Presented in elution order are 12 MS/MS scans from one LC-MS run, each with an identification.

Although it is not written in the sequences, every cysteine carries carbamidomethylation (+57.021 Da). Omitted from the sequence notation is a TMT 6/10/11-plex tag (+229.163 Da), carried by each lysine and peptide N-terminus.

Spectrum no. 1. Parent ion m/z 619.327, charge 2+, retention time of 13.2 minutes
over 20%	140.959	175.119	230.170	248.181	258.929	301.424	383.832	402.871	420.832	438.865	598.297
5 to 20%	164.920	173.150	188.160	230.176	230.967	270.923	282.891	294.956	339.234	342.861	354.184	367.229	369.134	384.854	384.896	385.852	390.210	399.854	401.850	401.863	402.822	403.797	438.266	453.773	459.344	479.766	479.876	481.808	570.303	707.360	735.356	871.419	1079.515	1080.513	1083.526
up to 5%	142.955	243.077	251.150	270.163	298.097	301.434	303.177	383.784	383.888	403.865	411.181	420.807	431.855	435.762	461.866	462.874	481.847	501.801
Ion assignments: y1 = 175.119 | y2 = 303.177 | y3 = 390.210 | y7 = 871.419 | b1 = 367.229 | b2 = 438.266 | b3 = 598.297 | b4 = 735.356 | a1 = 339.234 | a3 = 570.303 | a4 = 707.360 | cleaved tag = 230.170
Sequences that fit:
1) HACHLSQR (prob. 0.90)
Protein: Pyridoxal-dependent decarboxylase domain-containing protein 1 (Pdxdc1, Q99K01)

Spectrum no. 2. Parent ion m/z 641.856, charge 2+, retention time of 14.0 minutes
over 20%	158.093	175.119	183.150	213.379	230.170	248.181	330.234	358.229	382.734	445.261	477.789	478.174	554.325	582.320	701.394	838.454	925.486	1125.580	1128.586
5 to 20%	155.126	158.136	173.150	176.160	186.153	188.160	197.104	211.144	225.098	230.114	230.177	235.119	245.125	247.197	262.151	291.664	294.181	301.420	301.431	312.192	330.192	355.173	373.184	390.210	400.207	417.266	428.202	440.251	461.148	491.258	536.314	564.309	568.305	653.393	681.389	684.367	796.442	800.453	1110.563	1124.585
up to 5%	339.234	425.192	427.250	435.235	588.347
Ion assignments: y1 = 175.119 | y2 = 262.151 | y3 = 390.210 | y4 = 491.258 | y6 = 701.394 | y7 = 838.454 | y8 = 925.486 | b1 = 358.229 | b2 = 445.261 | b3 = 582.320 | y1-NH3 = 158.093 | y2-NH3 = 245.125 | y3-NH3 = 373.184 | y6-NH3 = 684.367 | b2-H2O = 427.250 | b3-H2O = 564.309 | a1 = 330.234 | a2 = 417.266 | a3 = 554.325 | int PL-CO = 183.150 | int SH-CO = 197.104 | int PL = 211.144 | int SH = 225.098 | int TQ = 230.114 | int HP = 235.119 | int PLT-H2O = 294.181 | int PLT = 312.192 | int SHPL = 435.235 | int PLTQ = 440.251 | cleaved tag = 230.170
Sequences that fit:
1) QSHPLTQSR (prob. 0.99)
Protein: Tensin-1 (Tns1, E9Q0S6)

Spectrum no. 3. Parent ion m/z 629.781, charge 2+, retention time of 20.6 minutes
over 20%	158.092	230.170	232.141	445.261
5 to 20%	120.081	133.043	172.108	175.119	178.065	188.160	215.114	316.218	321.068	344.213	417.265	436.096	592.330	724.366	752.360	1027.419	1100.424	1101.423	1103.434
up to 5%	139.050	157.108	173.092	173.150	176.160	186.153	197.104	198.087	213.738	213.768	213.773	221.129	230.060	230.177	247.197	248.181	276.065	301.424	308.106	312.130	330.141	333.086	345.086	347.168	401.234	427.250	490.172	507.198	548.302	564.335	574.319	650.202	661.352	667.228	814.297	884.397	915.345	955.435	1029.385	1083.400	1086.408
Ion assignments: y1 = 175.119 | y2 = 232.141 | y3 = 347.168 | y4 = 507.198 | y5 = 667.228 | y6 = 814.297 | y7 = 915.345 | b1 = 344.213 | b2 = 445.261 | b3 = 592.330 | b4 = 752.360 | b6 = 1027.419 | y1-H2O = 157.108 | y1-NH3 = 158.092 | y2-NH3 = 215.114 | y3-NH3 = 330.141 | y4-NH3 = 490.172 | y5-NH3 = 650.202 | b2-H2O = 427.250 | b3-H2O = 574.319 | a1 = 316.218 | a2 = 417.265 | a3 = 564.335 | a4 = 724.366 | int CD = 276.065 | int FC = 308.106 | int CC = 321.068 | int CDG = 333.086 | int CCD = 436.096 | immonium F = 120.081 | immonium C(cam) = 133.043 | cleaved tag = 230.170
Sequences that fit:
1) NTFCCDGR (prob. 0.99)
Protein: Palmitoyltransferase ZDHHC9 (Zdhhc9, P59268)

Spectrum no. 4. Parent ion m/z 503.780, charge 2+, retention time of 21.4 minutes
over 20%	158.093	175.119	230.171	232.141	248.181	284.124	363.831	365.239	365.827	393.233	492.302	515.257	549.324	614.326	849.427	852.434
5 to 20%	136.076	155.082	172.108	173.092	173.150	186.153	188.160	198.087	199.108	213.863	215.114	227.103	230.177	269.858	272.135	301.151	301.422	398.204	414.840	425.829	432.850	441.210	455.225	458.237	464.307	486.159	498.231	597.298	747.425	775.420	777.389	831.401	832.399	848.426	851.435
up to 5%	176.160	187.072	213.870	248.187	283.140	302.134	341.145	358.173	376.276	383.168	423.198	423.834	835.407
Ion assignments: y1 = 175.119 | y2 = 232.141 | y4 = 458.237 | y5 = 515.257 | y6 = 614.326 | b1 = 393.233 | b2 = 492.302 | b3 = 549.324 | b5 = 775.420 | y1-NH3 = 158.093 | y2-NH3 = 215.114 | y4-NH3 = 441.210 | y5-NH3 = 498.231 | y6-NH3 = 597.298 | a1 = 365.239 | a2 = 464.307 | a5 = 747.425 | int GP = 155.082 | int EG = 187.072 | int PE-CO = 199.108 | int PE = 227.103 | int GPE = 284.124 | int GPEG = 341.145 | immonium Y = 136.076 | cleaved tag = 230.171
Sequences that fit:
1) YVGPEGR (prob. 0.98)
Protein: TBC1 domain family member 17 (Tbc1d17, Q8BYH7)

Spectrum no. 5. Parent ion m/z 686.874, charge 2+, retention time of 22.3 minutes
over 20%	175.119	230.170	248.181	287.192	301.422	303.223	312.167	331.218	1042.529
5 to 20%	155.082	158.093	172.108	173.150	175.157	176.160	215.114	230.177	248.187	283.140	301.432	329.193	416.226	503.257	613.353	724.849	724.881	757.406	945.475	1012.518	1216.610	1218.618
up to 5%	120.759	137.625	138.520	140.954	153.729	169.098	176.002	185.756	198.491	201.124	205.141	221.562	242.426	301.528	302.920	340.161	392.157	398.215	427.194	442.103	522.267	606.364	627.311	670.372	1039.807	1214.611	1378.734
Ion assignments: y1 = 175.119 | y3 = 329.193 | y4 = 416.226 | y5 = 503.257 | y10 = 945.475 | y11 = 1042.529 | b1 = 331.218 | b4 = 613.353 | b5 = 670.372 | b6 = 757.406 | y1-NH3 = 158.093 | y2-NH3 = 215.114 | y3-NH3 = 312.167 | y4-H2O = 398.215 | a1 = 303.223 | int PG = 155.082 | int SI = 201.124 | int PGQ = 283.140 | int PGQG = 340.161 | int PGQGS = 427.194 | cleaved tag = 230.170
Sequences that fit:
1) TPGQGSISSPGR (prob. 0.99)
Protein: Proline rich 36 (Prr36, E9PV26)

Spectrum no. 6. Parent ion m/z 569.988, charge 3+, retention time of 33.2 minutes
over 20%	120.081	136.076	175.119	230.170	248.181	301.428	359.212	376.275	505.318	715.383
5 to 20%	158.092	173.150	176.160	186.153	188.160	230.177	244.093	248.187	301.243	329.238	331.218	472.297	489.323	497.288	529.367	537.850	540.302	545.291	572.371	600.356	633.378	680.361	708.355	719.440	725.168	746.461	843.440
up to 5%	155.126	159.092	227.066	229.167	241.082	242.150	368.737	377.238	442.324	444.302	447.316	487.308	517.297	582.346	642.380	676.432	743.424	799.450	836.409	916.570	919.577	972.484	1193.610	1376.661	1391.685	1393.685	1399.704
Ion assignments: y1 = 175.119 | y4++ = 368.737 | y6++ = 497.288 | b1 = 359.212 | b2 = 472.297 | b3 = 600.356 | b4 = 715.383 | b5 = 843.440 | b6 = 972.484 | y1-NH3 = 158.092 | y4-NH3 = 719.440 | b3-H2O = 582.346 | a1 = 331.218 | a2 = 444.302 | immonium F = 120.081 | cleaved tag = 230.170
Sequences that fit:
1) ELQDQEFGKR (prob. 0.99)
Protein: 182 kDa tankyrase-1-binding protein (Tnks1bp1, P58871)
Likely also present: EWYQETHEK/3 at m/z 569.96, with y1 = 376.275 | y2 = 505.318 | b2 = 545.291 | y3 = 642.380 | b3 = 708.355 | y4 = 743.424 | b4 = 836.409

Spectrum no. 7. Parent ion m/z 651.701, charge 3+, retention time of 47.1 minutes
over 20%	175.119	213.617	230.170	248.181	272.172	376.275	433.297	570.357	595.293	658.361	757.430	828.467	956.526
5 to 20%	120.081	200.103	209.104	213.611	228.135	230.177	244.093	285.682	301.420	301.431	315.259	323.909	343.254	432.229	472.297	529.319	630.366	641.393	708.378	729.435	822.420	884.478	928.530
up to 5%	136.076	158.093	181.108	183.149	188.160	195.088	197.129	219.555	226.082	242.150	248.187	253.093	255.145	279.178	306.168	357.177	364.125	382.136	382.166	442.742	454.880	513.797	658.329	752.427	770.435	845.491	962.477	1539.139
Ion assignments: y1 = 376.275 | y2 = 433.297 | y3 = 570.357 | y3++ = 285.682 | y4 = 641.393 | y5 = 770.435 | y6 = 884.478 | y6++ = 442.742 | b1 = 343.254 | b2 = 472.297 | b3 = 529.319 | b4 = 658.361 | b5 = 757.430 | b6 = 828.467 | b7 = 956.526 | y5-H2O = 752.427 | a1 = 315.259 | a4 = 630.366 | a5 = 729.435 | a7 = 928.530 | int AH-CO = 181.108 | int HG = 195.088 | int AQ = 200.103 | int AH = 209.104 | int NE-H2O = 226.082 | int LN = 228.135 | int QL = 242.150 | int NE = 244.093 | int LNE = 357.177 | cleaved tag = 230.170
Sequences that fit:
1) LEGEVAQLNEAHGK (prob. 0.99)
Protein: Family with sequence similarity 184, member A (Fam184a, E9PW83)

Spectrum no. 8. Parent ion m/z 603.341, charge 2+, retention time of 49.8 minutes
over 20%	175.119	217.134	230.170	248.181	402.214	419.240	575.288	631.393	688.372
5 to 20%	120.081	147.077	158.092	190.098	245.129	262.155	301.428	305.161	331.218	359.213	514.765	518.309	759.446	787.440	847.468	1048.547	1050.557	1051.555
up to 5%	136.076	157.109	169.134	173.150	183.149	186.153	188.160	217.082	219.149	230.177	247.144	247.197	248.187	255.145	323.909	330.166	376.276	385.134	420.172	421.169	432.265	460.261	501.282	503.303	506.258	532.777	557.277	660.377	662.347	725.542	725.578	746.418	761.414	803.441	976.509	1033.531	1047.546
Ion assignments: y1 = 175.119 | y3 = 419.240 | y4 = 518.309 | y5 = 631.393 | y6 = 746.418 | y7 = 847.468 | b1 = 359.213 | b2 = 460.261 | b3 = 575.288 | b4 = 688.372 | b5 = 787.440 | y1-H2O = 157.109 | y1-NH3 = 158.092 | y2-NH3 = 305.161 | y3-NH3 = 402.214 | y4-NH3 = 501.282 | b3-H2O = 557.277 | a1 = 331.218 | a2 = 432.265 | a4 = 660.377 | a5 = 759.446 | int TD = 217.082 | int PF-CO = 217.134 | int PF = 245.129 | int TDI = 330.166 | immonium F = 120.081 | cleaved tag = 230.170
Sequences that fit:
1) ETDIVPFR (prob. 0.99)
Protein: SH3 and multiple ankyrin repeat domains 2 (Shank2, D3Z5K8)

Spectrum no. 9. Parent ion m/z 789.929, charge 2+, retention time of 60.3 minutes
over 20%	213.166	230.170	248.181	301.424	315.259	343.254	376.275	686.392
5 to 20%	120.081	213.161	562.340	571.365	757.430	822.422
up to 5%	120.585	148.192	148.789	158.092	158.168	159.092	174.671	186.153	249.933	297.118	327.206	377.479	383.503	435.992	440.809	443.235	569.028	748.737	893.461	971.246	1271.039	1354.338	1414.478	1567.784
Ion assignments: y1 = 376.275 | y3 = 562.340 | y5 = 822.422 | y6 = 893.461 | b1 = 343.254 | b3 = 571.365 | b4 = 686.392 | b5 = 757.430 | a1 = 315.259 | cleaved tag = 230.170
Sequences that fit:
1) LLDDAMEADK (prob. 0.99)
Protein: Glyoxalase domain-containing protein 4 (Glod4, Q9CPV4)

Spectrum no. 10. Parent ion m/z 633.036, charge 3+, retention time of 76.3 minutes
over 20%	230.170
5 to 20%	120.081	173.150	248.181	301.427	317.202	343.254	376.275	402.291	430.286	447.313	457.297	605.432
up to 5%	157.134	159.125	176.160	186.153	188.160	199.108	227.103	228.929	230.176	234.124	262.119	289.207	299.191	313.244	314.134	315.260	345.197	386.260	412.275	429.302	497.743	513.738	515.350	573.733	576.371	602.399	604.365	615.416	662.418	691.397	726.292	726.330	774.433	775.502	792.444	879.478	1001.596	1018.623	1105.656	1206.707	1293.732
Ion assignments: y1 = 376.275 | y6 = 1018.623 | y7 = 1105.656 | y8 = 1206.707 | y9 = 1293.732 | b1 = 343.254 | b2 = 457.297 | b3 = 604.365 | b4 = 691.397 | b5 = 792.444 | b6 = 879.478 | y2-NH3 = 515.350 | y3-NH3 = 662.418 | y4-NH3 = 775.502 | y6-NH3 = 1001.596 | b5-H2O = 774.433 | a1 = 315.260 | a2 = 429.302 | a3 = 576.371 | int SPE = 314.134 | immonium F = 120.081 | cleaved tag = 230.170
Sequences that fit:
1) LNFSTSPEIFRK (prob. 0.99)

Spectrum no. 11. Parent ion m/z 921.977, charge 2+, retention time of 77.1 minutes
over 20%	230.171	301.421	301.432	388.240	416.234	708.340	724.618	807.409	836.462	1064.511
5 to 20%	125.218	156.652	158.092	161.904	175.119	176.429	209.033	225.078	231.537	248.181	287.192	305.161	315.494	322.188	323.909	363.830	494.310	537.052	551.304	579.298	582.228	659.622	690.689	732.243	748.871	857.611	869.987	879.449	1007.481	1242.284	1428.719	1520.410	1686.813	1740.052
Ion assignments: y1 = 175.119 | y2 = 322.188 | y8 = 836.462 | b1 = 287.192 | b2 = 416.234 | b3 = 579.298 | b4 = 708.340 | b5 = 807.409 | b7 = 1007.481 | b8 = 1064.511 | y1-NH3 = 158.092 | y2-NH3 = 305.161 | a2 = 388.240 | a3 = 551.304 | cleaved tag = 230.171
Sequences that fit:
1) GEYEVAEGIGSTVFR (prob. 0.99)
Protein: BTB/POZ domain-containing protein 10 (Btbd10, Q80X66)

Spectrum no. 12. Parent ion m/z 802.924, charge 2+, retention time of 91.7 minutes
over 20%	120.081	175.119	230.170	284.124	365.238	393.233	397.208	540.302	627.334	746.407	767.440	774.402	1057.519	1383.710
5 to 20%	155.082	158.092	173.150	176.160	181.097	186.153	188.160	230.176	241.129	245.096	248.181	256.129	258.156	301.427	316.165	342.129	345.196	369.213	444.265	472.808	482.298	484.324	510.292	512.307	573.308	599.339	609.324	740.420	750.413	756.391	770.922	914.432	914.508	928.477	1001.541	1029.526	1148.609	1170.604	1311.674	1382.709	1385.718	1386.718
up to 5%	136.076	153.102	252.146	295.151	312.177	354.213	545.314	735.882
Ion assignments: y1 = 175.119 | b1 = 393.233 | b2 = 540.302 | b3 = 627.334 | b4 = 774.402 | b6 = 928.477 | b7 = 1057.519 | b8 = 1170.604 | y1-NH3 = 158.092 | y2-CH4SO = 258.156 | y4-CH4SO = 484.324 | y7-CH4SO = 767.440 | y8-CH4SO = 914.508 | y9-CH4SO = 1001.541 | y10-CH4SO = 1148.609 | b3-H2O = 609.324 | b4-H2O = 756.391 | a1 = 365.238 | a2 = 512.307 | a3 = 599.339 | a4 = 746.407 | a7 = 1029.526 | p-CH4SO++ = 770.922 | int PGE = 284.124 | int PGEL = 397.208 | int PGELL = 510.292 | immonium F = 120.081 | immonium Y = 136.076 | cleaved tag = 230.170
Sequences that fit:
1) YFSFPGELLM[Oxidation]R (prob. 0.99)

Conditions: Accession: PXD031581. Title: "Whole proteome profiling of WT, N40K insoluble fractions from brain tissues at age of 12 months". The biological source of the sample is Mus musculus. Sample conditions: run type: fraction series; material: hippocampus; time: 12 months of age; extract: RIPA-insoluble fraction (8 M urea, 2% SDS); tmt mix: wild type and N40K transgenic; fraction: 34. The digest was prepared with trypsin. These are HCD spectra acquired on Q Exactive HF.